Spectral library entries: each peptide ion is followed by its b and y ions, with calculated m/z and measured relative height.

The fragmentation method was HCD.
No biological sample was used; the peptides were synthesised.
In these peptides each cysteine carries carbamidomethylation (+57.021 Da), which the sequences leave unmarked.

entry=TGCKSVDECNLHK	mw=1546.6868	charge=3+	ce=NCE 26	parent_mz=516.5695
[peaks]
147.113 = 62% y1,
159.076 = 48% b2,
374.668 = 49% b7²⁺,
400.690 = 41% y6²⁺,
439.190 = 52% b8²⁺,
458.203 = 81% y7²⁺,
507.737 = 70% y8²⁺,
534.234 = 48% b5,
615.301 = 100% y10²⁺,
671.329 = 65% y5,
695.316 = 93% y11²⁺,
723.827 = 89% y12²⁺,
748.329 = 49% b7,
800.372 = 48% y6
$$$$

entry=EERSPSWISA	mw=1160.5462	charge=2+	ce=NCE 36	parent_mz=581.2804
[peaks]
177.087 = 53% y2,
290.171 = 3% y3,
415.194 = 7% b3,
436.698 = 3% b7²⁺,
502.226 = 8% b4,
686.310 = 42% b6,
872.390 = 100% b7,
985.474 = 17% b8
$$$$

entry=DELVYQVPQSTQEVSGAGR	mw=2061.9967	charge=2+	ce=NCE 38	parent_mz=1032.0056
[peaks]
175.119 = 6% y1,
232.140 = 5% y2,
245.077 = 100% b2,
303.178 = 2% y3,
358.161 = 85% b3,
360.199 = 8% y4,
447.231 = 12% y5,
457.229 = 25% b4,
546.299 = 13% y6,
608.799 = 2% y12²⁺,
620.293 = 4% b5,
675.342 = 5% y7,
748.351 = 1% b6,
803.401 = 3% y8,
904.448 = 5% y9,
991.480 = 8% y10,
1119.539 = 2% y11,
1216.592 = 82% y12,
1315.660 = 9% y13,
1443.719 = 1% y14
$$$$

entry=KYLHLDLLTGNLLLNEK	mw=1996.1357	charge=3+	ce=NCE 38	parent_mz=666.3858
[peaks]
147.113 = 41% y1,
271.658 = 3% b4²⁺,
276.155 = 28% y2,
385.713 = 100% b6²⁺,
390.198 = 90% y3,
405.250 = 5% b3,
442.255 = 37% b7²⁺,
498.797 = 5% b8²⁺,
503.282 = 98% y4,
542.309 = 36% b4,
549.321 = 3% b9²⁺,
616.366 = 78% y5,
634.854 = 4% b11²⁺,
655.393 = 21% b5,
729.451 = 24% y6,
770.420 = 68% b6,
843.493 = 14% y7,
883.504 = 54% b7,
900.515 = 38% y8,
996.588 = 23% b8,
1001.563 = 41% y9,
1097.635 = 5% b9,
1268.700 = 11% b11
$$$$

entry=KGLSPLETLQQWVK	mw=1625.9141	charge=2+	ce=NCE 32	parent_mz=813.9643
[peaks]
147.113 = 29% y1,
186.124 = 7% b2,
246.181 = 32% y2,
299.208 = 19% b3,
386.240 = 53% b4,
413.737 = 2% b8²⁺,
432.261 = 30% y3,
470.279 = 2% b9²⁺,
534.308 = 9% b10²⁺,
560.319 = 13% y4,
596.377 = 11% b6,
598.338 = 17% b11²⁺,
621.348 = 15% y10²⁺,
664.864 = 8% y11²⁺,
688.378 = 14% y5,
691.377 = 19% b12²⁺,
725.419 = 19% b7,
740.912 = 5% b13²⁺,
801.462 = 12% y6,
826.467 = 16% b8,
902.509 = 27% y7,
939.551 = 25% b9,
1031.552 = 21% y8,
1067.609 = 32% b10,
1144.636 = 9% y9,
1195.668 = 57% b11,
1241.689 = 100% y10,
1328.721 = 27% y11,
1381.747 = 14% b12,
1441.805 = 7% y12,
1480.816 = 11% b13,
1498.826 = 14% y13
$$$$

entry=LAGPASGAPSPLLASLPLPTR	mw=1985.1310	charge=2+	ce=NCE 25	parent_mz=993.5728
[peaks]
175.119 = 1% y1,
373.219 = 11% y3,
410.240 = 6% b5,
497.272 = 4% b6,
554.293 = 5% b7,
583.356 = 27% y5,
625.330 = 36% b8,
681.411 = 1% y13²⁺,
696.440 = 5% y6,
716.930 = 2% y14²⁺,
783.472 = 10% y7,
809.415 = 5% b10,
854.509 = 7% y8,
873.001 = 16% y18²⁺,
901.512 = 45% y19²⁺,
937.031 = 2% y20²⁺,
967.594 = 1% y9,
1019.552 = 4% b12,
1132.636 = 4% b13,
1177.730 = 9% y11,
1203.673 = 5% b14,
1290.705 = 2% b15,
1361.815 = 100% y13,
1403.789 = 10% b16,
1432.852 = 11% y14,
1489.874 = 20% y15,
1576.906 = 12% y16,
1613.926 = 5% b18
$$$$

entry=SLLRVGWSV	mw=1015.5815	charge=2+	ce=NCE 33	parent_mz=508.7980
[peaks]
118.086 = 30% y1,
201.123 = 22% b2,
205.118 = 53% y2,
314.207 = 2% b3,
391.198 = 2% y3,
406.742 = 2% b7²⁺,
450.259 = 5% b8²⁺,
470.309 = 22% b4,
547.287 = 1% y5,
569.377 = 6% b5,
626.398 = 22% b6,
703.389 = 24% y6,
812.478 = 53% b7,
816.473 = 100% y7,
899.510 = 30% b8,
929.557 = 2% y8
$$$$

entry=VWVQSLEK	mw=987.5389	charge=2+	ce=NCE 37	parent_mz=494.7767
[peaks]
147.113 = 23% y1,
276.155 = 25% y2,
286.155 = 56% b2,
385.223 = 1% b3,
389.239 = 20% y3,
476.271 = 61% y4,
604.330 = 33% y5,
703.398 = 100% y6,
889.478 = 27% y7
$$$$

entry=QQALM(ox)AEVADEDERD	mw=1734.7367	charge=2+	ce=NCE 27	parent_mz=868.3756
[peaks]
257.124 = 34% b2,
290.146 = 9% y2,
328.162 = 26% b3,
419.188 = 48% y3,
441.246 = 13% b4,
534.215 = 10% y4,
588.281 = 7% b5,
648.256 = 8% y11²⁺,
659.318 = 5% b6,
663.258 = 27% y5,
704.798 = 8% y12²⁺,
778.285 = 37% y6,
788.361 = 6% b7,
804.346 = 5% y14²⁺,
849.322 = 96% y7,
887.429 = 6% b8,
948.391 = 67% y8,
1077.433 = 58% y9,
1148.470 = 100% y10,
1295.506 = 52% y11,
1408.590 = 23% y12,
1479.627 = 28% y13
$$$$

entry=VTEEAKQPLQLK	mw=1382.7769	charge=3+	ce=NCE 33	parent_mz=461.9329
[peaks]
147.113 = 20% y1,
201.123 = 20% b2,
260.197 = 23% y2,
299.700 = 5% y5²⁺,
388.255 = 13% y3,
427.777 = 5% y7²⁺,
459.209 = 1% b4,
463.295 = 11% y8²⁺,
501.340 = 8% y4,
527.816 = 11% y9²⁺,
530.246 = 2% b5,
592.338 = 18% y10²⁺,
598.392 = 100% y5,
642.862 = 43% y11²⁺,
726.451 = 14% y6,
786.399 = 2% b7,
854.546 = 15% y7,
925.583 = 15% y8,
1054.625 = 12% y9
$$$$